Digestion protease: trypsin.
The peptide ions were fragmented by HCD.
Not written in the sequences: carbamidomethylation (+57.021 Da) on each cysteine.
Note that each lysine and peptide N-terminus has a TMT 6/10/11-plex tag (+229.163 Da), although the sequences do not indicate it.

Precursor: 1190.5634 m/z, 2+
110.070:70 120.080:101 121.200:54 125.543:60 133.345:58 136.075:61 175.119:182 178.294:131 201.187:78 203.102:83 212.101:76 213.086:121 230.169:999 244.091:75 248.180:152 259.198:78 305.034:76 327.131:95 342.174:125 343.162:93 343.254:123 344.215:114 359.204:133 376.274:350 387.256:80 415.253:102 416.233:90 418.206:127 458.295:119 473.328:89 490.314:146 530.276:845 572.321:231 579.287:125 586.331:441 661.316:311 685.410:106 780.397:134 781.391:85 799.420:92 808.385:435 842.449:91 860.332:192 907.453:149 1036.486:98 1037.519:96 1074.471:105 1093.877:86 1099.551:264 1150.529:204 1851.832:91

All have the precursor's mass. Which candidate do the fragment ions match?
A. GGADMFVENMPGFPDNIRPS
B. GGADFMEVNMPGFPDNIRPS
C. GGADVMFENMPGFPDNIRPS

Choose A, GGADMFVENMPGFPDNIRPS. Per candidate, the matched b and y ions number 12 for A, 10 for B and 10 for C.

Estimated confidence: 0.99
Labelled peaks: y2 = 203.102, y3 = 359.204, y5 = 586.331, y10 = 1099.551, b2 = 344.215, b3 = 415.253, b4 = 530.276, b5 = 661.316, b6 = 808.385, b7 = 907.453, b8 = 1036.486, b9 = 1150.529, y3-NH3 = 342.174, y7-H2O = 780.397, y7-NH3 = 781.391, a1 = 259.198, a3 = 387.256, internal PD = 213.086, internal EN = 244.091, internal PDN = 327.131, internal VEN = 343.162, immonium F = 120.080, tag ion = 230.169